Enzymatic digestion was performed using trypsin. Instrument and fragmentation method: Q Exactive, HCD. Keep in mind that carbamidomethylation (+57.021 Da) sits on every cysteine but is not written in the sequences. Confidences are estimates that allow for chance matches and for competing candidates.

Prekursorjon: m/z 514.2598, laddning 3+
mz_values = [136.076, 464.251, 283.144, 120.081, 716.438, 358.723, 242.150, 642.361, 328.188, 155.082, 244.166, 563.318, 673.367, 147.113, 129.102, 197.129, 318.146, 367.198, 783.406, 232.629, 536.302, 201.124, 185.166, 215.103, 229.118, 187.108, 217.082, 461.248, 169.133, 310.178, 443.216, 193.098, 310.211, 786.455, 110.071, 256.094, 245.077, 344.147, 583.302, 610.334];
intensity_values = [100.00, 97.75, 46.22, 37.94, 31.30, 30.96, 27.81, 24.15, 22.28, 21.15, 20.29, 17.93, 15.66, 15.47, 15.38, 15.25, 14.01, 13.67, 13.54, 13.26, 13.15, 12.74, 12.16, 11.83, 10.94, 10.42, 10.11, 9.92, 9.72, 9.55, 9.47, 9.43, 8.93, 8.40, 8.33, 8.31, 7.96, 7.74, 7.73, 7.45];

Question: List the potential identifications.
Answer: VDLVDESGYVPGYK
Posterior probability: 0.99
Alternative assignments: -

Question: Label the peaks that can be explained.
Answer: 147.11 is y1, 310.18 is y2, 367.20 is y3, 464.25 is y4, 232.63 is y4^2+, 563.32 is y5, 783.41 is y7, 215.10 is b2, 328.19 is b3, 129.10 is y1-H2O, 187.11 is a2, 155.08 is int. PG, 169.13 is int. VP-CO, 197.13 is int. VP, 201.12 is int. DL-CO, 217.08 is int. ES, 229.12 is int. DL, 245.08 is int. DE, 318.15 is int. PGY, 344.15 is int. VDE, 443.22 is int. DLVD, 136.08 is imm. Y

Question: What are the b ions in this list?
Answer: b2 and b3.

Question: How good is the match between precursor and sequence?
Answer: theoretical_mz=514.2558; error=+7.7 ppm.